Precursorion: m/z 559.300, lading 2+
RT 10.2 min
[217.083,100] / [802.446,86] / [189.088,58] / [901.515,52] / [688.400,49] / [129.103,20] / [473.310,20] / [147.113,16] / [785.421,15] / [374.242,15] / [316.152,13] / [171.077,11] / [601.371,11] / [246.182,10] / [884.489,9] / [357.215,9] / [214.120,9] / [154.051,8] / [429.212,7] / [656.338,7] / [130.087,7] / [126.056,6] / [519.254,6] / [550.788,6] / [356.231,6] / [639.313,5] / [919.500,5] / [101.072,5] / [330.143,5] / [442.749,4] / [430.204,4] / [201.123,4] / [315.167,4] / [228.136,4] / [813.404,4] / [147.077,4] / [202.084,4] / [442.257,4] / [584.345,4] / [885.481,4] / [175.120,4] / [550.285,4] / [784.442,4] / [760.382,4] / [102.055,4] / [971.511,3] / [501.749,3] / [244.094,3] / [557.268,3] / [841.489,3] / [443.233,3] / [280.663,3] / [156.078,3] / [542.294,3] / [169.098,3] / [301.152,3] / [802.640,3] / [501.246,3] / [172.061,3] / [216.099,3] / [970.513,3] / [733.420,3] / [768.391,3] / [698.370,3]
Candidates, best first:
- SEVNSQVQVK [99%]
Molecular formula: C46H80N14O18; Monoisotopic mass: 1116.5775 Da; Explained intensity: 81%; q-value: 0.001; Observed mass: 1116.585 Da; Residues whose order the peaks leave open: S1-E2
Assigned peaks:
Q immonium: 101.072
E immonium: 102.055
y(1)-H2O: 129.103
y(1)-NH3: 130.087
y(1): 147.113
a(2): 189.088
int(NS): 202.084
int(VN): 214.120
int(SQ): 216.099
b(2): 217.083
int(QV): 228.136
y(2): 246.182
int(VNS): 301.152
int(SQV): 315.167
b(3): 316.152
int(NSQ): 330.143
y(3)-H2O: 356.231
y(3)-NH3: 357.215
y(3): 374.242
int(VNSQ): 429.212
y(8)-H2O^2: 442.257
y(8)-NH3^2: 442.749
y(4): 473.310
parent-NH3^2: 550.788
y(5)-NH3: 584.345
y(5): 601.371
y(6): 688.400
y(7)-H2O: 784.442
y(7)-NH3: 785.421
y(7): 802.446
y(8)-NH3: 884.489
y(8): 901.515

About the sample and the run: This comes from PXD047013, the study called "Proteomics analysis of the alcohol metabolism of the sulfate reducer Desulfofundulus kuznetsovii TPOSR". This sample is of Desulfofundulus sp. TPOSR origin. The sample: strain: TPOSR (DSM 110707); genome: GCF_011393055.1; material: cells; treatment: methanol (20 mM) as electron donor; time: mid-exponential phase. The sample was digested using trypsin. Instrument used: Orbitrap Exploris 480. Fragmentation used: HCD.